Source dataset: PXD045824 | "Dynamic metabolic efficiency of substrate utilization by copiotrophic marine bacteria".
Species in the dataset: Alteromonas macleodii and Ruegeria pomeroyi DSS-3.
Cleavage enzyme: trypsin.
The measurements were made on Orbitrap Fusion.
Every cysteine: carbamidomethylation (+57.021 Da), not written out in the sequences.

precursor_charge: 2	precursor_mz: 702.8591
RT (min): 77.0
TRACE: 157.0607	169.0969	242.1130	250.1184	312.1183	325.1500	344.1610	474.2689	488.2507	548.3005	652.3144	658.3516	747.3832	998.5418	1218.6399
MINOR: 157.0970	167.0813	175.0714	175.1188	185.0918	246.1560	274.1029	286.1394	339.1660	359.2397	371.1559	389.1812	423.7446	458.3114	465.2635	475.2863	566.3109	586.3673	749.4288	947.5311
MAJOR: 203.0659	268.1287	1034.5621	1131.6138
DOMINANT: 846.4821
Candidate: SDAPSTPYQVLAR - 0.99
Molecular formula: C61H97N17O21 | Monoisotopic mass: 1403.7045 Da | Matched intensity: 87% | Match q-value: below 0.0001
Fragment annotation: 157.0970 PS-CO internal, 167.0813 PS-H2O internal, 169.0969 AP internal, 175.0714 a(2), 175.1188 y(1), 185.0918 PS internal, 203.0659 b(2), 246.1560 y(2), 268.1287 PST-H2O internal, 274.1029 b(3), 286.1394 PST internal, 359.2397 y(3), 371.1559 b(4), 389.1812 PYQ internal, 423.7446 y(7)++, 458.3114 y(4), 465.2635 y(8)-H2O++, 474.2689 y(8)++, 488.2507 PYQV internal, 566.3109 y(10)++, 586.3673 y(5), 749.4288 y(6), 846.4821 y(7), 947.5311 y(8), 1034.5621 y(9), 1131.6138 y(10)